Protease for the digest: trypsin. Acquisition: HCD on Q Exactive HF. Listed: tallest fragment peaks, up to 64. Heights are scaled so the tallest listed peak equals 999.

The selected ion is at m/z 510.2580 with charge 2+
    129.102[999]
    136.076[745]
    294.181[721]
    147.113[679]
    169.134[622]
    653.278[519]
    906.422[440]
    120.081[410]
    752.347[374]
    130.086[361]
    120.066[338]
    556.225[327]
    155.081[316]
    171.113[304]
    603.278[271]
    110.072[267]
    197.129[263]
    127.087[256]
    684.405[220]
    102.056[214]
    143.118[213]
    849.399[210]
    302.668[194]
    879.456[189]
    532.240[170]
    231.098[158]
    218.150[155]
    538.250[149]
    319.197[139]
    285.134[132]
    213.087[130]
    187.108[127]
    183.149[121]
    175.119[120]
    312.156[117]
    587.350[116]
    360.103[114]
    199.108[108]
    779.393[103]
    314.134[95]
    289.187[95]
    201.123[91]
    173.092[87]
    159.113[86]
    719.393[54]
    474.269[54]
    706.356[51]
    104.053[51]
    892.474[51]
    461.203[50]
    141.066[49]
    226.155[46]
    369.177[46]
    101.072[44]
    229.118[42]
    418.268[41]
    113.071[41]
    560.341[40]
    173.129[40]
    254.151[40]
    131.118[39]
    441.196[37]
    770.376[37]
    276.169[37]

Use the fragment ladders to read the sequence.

A neutral mass of 1018.501 Da follows from the precursor at m/z 510.2580 with charge 2+.

y fragments, read from the C-terminus, starting with one water and one proton (19.018):
y1 147.113: +128.095 = K
y2 294.181: +147.068 = F
y4 538.250: +244.069 = a gap that may be D + E, or M(+15.99) + P (this step gives no order)
y5 653.278: +115.028 = D
y6 752.347: +99.069 = V
y7 849.399: +97.052 = P
y8 906.422: +57.023 = G
End of the y ladder to MH+: 113.09 = L/I

From these steps alone: LGPVD(244.069 Da)FK. Each L may be isoleucine.

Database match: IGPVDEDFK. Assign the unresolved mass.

244.069 = ED (calculated 244.070)
Whole peptide: calculated 1018.497 Da, measured 1018.501.

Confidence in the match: very strong, 99%
Annotation: 129.102 y1-H2O | 294.181 y2 | 147.113 y1 | 653.278 y5 | 906.422 y8 | 120.081 imm(F) | 752.347 y6 | 130.086 y1-NH3 | 556.225 PVDED internal | 171.113 b2 | 102.056 imm(E) | 143.118 a2 | 849.399 y7 | 538.250 y4 | 312.156 PVD internal | 360.103 DED internal | 369.177 GPVD internal | 254.151 GPV internal | 441.196 PVDE internal | 276.169 y2-H2O